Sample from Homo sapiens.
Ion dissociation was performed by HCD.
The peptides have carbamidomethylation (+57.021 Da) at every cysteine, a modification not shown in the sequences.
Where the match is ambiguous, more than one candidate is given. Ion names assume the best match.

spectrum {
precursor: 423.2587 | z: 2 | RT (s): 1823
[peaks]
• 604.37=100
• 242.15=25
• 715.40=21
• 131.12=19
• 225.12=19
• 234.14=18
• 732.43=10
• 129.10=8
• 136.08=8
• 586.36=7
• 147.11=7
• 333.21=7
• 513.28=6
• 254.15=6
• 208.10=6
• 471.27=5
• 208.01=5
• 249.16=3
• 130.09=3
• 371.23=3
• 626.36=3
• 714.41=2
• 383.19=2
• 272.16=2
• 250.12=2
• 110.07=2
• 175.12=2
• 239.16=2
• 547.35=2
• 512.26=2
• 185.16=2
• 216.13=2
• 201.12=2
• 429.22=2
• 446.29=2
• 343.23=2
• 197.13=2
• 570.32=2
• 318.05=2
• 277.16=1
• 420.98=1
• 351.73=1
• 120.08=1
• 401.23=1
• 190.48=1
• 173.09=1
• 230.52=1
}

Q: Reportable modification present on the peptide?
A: Modifications to report: none.

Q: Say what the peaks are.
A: y1 = 147.11 | y2 = 234.14 | y3 = 333.21 | y4 = 446.29 | y6 = 604.37 | y7 = 732.43 | b2 = 242.15 | y1-H2O = 129.10 | y1-NH3 = 130.09 | y2-H2O = 216.13 | y6-H2O = 586.36 | y7-H2O = 714.41 | y7-NH3 = 715.40 | b2-NH3 = 225.12 | b4-NH3 = 383.19 | int(GTL-H2O) = 254.15 | int(GTL) = 272.16 | int(GTLV) = 371.23

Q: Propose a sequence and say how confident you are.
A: LQGTLVSK
Estimated probability: 99%

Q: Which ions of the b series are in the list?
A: b2.

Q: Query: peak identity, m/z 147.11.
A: The ion y1 gives the peak at m/z 147.11; it corresponds to the last residue (K), charge 1+.

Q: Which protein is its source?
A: Mediator of RNA polymerase II transcription subunit 1 (MED1, Q15648), residues 388 to 395.

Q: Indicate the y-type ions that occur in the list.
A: y1, y2, y3, y4, y6 and y7.